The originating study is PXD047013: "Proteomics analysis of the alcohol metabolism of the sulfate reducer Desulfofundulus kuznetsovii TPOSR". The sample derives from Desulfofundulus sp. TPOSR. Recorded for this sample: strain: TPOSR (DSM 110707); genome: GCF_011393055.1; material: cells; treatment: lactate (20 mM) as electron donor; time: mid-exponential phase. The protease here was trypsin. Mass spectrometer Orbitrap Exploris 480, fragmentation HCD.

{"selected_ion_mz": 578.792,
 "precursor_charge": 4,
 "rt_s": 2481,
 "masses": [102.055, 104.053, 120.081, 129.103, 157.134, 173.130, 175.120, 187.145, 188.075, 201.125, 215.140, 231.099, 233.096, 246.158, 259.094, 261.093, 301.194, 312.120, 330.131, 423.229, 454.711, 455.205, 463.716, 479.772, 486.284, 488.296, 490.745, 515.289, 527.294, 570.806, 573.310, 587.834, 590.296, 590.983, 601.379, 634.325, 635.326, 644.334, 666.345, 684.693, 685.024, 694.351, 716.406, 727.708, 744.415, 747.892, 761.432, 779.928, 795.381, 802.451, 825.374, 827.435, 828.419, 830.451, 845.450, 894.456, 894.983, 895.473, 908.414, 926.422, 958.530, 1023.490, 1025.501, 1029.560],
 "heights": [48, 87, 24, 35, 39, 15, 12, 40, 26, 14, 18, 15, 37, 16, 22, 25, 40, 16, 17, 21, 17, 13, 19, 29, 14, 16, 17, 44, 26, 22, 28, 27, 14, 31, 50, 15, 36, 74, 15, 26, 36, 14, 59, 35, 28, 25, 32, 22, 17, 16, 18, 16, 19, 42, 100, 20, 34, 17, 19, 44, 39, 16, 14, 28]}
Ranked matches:
#1 MEFRFNTVEEAIEDIRQGK	confident
Chemical formula: C100H158N28O33S
Theoretical neutral mass: 2311.1267 Da
Protein match: Riboflavin biosynthesis protein RibBA (ribBA, A0A1M6KFX9)
Position in protein: 1-19
Order taken from the database: F3-N6, R16-K19
Matched peaks:
488.296 → y4
601.379 → y5 +I
301.194 → y5++
716.406 → y6 +D
845.450 → y7 +E
423.229 → y7++
958.530 → y8 +I
479.772 → y8++
1029.560 → y9 +A
515.289 → y9++
644.334 → y11++ +EE
684.693 → y17+++
727.708 → y18+++ +E
261.093 → b2 +ME
825.374 → b6
926.422 → b7 +T
463.716 → b7++
1025.501 → b8 +V
129.103 → y1-H2O
827.435 → y7-H2O
828.419 → y7-NH3
570.806 → y10-H2O++
635.326 → y11-H2O++
908.414 → b7-H2O
454.711 → b7-H2O++
455.205 → b7-NH3++
233.096 → a2
173.130 → int(TV-CO)
201.125 → int(TV)
231.099 → int(EE-CO)
259.094 → int(EE)
312.120 → int(EEA-H2O)
330.131 → int(EEA)
102.055 → immonium E
104.053 → immonium M
120.081 → immonium F
685.024 → y17+++ 13C